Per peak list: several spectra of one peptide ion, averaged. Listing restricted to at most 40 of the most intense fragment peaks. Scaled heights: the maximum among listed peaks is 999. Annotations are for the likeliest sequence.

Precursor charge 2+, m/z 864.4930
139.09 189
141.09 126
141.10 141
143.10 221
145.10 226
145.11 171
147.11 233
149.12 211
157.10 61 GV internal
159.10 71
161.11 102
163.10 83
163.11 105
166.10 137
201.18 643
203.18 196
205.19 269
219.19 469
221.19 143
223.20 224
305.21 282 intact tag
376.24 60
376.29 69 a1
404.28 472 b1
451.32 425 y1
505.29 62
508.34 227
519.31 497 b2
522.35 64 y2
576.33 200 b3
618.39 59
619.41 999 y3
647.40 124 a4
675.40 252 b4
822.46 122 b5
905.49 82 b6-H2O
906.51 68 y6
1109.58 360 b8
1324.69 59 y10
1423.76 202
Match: (+304.21)-VDGVFTADPAK(+304.21) [high, 99%]
Mods: an iTRAQ 8-plex tag on the N-terminus and an iTRAQ 8-plex tag on K11; Formula: C64[13C]14H126N18[15N]2O23; Theoretical neutral mass: 1726.9715 Da; Cleavages seen: 8 of 10; Organism: Escherichia coli; Stretches of unproven order: T6-D8

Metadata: The sample is from Escherichia coli. Fragmentation: HCD.